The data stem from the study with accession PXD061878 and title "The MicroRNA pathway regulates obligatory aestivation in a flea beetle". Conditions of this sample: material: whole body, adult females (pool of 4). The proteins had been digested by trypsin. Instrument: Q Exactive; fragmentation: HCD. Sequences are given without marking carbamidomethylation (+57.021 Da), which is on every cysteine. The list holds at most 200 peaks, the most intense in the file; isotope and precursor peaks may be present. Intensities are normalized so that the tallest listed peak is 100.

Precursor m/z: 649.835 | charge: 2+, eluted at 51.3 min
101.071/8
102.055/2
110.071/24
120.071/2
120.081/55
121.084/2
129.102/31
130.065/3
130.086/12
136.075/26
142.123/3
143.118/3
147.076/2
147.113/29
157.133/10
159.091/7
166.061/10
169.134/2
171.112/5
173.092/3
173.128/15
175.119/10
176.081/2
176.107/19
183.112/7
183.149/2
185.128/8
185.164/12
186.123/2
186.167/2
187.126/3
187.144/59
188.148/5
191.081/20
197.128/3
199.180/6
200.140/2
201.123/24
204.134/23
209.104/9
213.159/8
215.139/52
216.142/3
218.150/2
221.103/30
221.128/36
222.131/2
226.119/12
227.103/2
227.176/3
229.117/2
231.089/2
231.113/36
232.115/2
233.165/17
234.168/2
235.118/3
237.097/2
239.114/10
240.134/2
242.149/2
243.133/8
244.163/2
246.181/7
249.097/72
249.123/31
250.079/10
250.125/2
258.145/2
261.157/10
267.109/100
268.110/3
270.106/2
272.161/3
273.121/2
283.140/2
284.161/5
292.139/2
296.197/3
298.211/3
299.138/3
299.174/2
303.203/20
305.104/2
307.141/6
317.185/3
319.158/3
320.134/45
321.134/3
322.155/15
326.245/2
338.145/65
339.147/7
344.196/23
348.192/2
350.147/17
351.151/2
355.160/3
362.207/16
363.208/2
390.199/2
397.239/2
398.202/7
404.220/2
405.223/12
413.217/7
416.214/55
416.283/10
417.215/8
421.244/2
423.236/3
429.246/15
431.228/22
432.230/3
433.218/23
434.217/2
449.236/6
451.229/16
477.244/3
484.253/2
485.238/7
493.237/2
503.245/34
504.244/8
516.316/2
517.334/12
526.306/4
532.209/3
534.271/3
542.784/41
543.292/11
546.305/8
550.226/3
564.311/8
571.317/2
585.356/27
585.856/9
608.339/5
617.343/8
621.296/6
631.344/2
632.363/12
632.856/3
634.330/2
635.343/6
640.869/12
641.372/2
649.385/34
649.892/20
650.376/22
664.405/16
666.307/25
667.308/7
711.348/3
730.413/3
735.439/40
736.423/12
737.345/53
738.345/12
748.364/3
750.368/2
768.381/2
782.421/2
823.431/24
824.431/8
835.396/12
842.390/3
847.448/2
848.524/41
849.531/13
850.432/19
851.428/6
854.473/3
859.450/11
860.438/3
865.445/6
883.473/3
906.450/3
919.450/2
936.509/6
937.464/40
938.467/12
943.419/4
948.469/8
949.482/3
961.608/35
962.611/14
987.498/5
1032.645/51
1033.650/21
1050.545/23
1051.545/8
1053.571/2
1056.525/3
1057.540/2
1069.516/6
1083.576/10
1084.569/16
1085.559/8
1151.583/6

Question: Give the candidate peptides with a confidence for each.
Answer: FTLSIAYSPDGK - 99%

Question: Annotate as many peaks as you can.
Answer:
147.11 → y1+
204.13 → y2+
319.16 → y3+
416.21 → y4+
503.25 → y5+
666.31 → y6+
737.35 → y7+
850.43 → y8+
937.46 → y9+
1050.55 → y10+
1151.58 → y11+
249.12 → b2+
362.21 → b3+
449.24 → b4+
129.10 → y1-H2O+
130.09 → y1-NH3+
186.12 → y2-H2O+
398.20 → y4-H2O+
485.24 → y5-H2O+
919.45 → y9-H2O+
231.11 → b2-H2O+
344.20 → b3-H2O+
431.23 → b4-H2O+
865.45 → b8-H2O+
221.13 → a2+
421.24 → a4+
270.11 → internal PDG
272.16 → internal SIA
348.19 → internal IAY
120.08 → immonium F
136.08 → immonium Y
121.08 → immonium F 13C
222.13 → a2+ 13C
232.12 → b2-H2O+ 13C
250.13 → b2+ 13C
363.21 → b3+ 13C
417.22 → y4+ 13C
432.23 → b4-H2O+ 13C
504.24 → y5+ 13C
667.31 → y6+ 13C
738.35 → y7+ 13C
851.43 → y8+ 13C
938.47 → y9+ 13C
1051.55 → y10+ 13C

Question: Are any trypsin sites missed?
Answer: No missed sites.

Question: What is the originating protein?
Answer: WD repeat-containing protein 61 (PSYICH_LOCUS14868, A0A9P0DDE3), residues 171 to 182.